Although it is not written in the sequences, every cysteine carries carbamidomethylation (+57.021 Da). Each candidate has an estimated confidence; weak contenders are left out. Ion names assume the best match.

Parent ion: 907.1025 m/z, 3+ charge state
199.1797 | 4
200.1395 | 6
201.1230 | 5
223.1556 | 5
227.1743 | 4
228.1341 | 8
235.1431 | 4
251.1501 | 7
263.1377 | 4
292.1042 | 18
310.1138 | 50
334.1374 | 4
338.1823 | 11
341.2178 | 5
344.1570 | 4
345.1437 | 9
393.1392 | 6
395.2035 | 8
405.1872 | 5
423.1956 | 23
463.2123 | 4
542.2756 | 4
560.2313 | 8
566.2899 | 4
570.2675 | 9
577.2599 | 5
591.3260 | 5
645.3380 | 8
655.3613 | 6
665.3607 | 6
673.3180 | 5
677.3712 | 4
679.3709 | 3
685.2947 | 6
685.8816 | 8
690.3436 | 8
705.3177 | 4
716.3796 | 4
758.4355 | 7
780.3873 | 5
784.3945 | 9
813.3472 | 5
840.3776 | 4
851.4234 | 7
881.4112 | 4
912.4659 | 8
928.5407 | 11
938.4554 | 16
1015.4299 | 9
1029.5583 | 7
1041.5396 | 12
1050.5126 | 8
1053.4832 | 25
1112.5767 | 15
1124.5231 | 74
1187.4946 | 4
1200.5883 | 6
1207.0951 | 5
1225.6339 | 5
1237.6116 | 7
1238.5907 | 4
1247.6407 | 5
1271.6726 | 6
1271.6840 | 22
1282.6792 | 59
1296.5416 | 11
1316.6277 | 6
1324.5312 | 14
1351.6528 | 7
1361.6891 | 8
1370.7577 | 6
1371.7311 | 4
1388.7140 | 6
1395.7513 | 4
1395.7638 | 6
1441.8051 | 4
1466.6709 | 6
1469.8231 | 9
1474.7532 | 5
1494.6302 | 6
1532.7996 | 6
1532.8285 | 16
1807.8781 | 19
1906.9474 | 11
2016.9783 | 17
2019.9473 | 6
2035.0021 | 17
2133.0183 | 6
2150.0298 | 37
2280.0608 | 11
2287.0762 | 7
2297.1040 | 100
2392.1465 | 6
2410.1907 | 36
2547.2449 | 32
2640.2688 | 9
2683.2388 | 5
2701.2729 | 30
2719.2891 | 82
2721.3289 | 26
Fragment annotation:
655.3613  y5
784.3945  y6
1041.5396  y8
1112.5767  y9
1282.6792  y11
1395.7638  y12
1532.8285  y13
1807.8781  y15
1906.9474  y16
2035.0021  y17
2150.0298  y18
2297.1040  y19
2410.1907  y20
2547.2449  y21
310.1138  b3
423.1956  b4
570.2675  b5
685.2947  b6
813.3472  b7
1187.4946  b10
1324.5312  b11
1494.6302  b13
2016.9783  y17-H2O
2133.0183  y18-NH3
2280.0608  y19-NH3
2392.1465  y20-H2O
292.1042  b3-H2O
405.1872  b4-H2O
395.2035  a4
542.2756  a5
1296.5416  a11
2719.2891  precursor
200.1395  internal-QV-CO
223.1556  internal-HL-CO
228.1341  internal-QV
251.1501  internal-HL
Matches:
1) GDHLFDQVCDHIGLAEKEYFGLR | 0.99
Chemical formula: C121H179N33O37S
Calculated mass: 2718.2860 Da
Precursor error: -0.1 ppm
Explained intensity: 56%
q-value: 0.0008
Protein match: FERM domain-containing protein (NEMVEDRAFT_v1g176215, A7T1E3)
Protein positions: 30-52
Taxon: Nematostella vectensis
Residues whose order the peaks leave open: G1-D2, C9-D10, E16-K17, Y19-R23

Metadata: The sample under study is from Nematostella vectensis. The digesting enzyme was trypsin. Acquisition was done on Q Exactive. The software merged each recognised isotope cluster into one peak at charge 1.